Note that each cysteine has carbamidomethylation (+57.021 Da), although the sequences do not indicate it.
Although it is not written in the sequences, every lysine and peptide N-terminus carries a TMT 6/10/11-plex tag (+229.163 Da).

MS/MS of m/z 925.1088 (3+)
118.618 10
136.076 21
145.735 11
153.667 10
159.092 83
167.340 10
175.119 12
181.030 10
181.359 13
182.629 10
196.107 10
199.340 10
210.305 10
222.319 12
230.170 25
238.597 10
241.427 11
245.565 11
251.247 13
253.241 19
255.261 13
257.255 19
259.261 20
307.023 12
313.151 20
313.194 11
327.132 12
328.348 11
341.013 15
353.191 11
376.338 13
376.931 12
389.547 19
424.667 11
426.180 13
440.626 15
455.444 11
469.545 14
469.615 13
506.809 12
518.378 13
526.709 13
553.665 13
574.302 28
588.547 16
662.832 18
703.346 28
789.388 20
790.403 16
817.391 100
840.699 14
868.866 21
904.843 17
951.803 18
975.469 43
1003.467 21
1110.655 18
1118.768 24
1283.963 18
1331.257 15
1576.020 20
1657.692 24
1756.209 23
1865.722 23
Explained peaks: 175.12 = y1+; 790.40 = y6+; 574.30 = b4+; 703.35 = b5+; 817.39 = b6+; 1003.47 = b7+; 789.39 = a6+; 975.47 = a7+; 313.15 = internal-PSQ; 136.08 = Y immonium; 159.09 = W immonium; 230.17 = whole tag
Top hit: AGTDENWVYPSQQMFWNAMLR
Reliability: strong, 90%
Next best: none close
Error: +2.0 ppm
Matched intensity: 36%
Cleavages seen: 6 of 20
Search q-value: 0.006
From protein: Holocytochrome c-type synthase (MGAL_10B008283, A0A8B6BJJ8)
Residues: 93-113
Order not fixed by the main ion series: A1-D4, V8-F15, W16-L20

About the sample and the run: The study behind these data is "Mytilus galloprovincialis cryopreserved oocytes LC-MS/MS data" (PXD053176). This sample is of Mytilus galloprovincialis origin. The sample: material: oocytes; multiplexed conditions: seawater control, DMSO 1.5 M, ethylene glycol 1.5 M, each cryoprotectant with flash freezing or monitored slow freezing; fraction: 7. Protease for the digest: trypsin. The data come from LTQ Orbitrap Elite.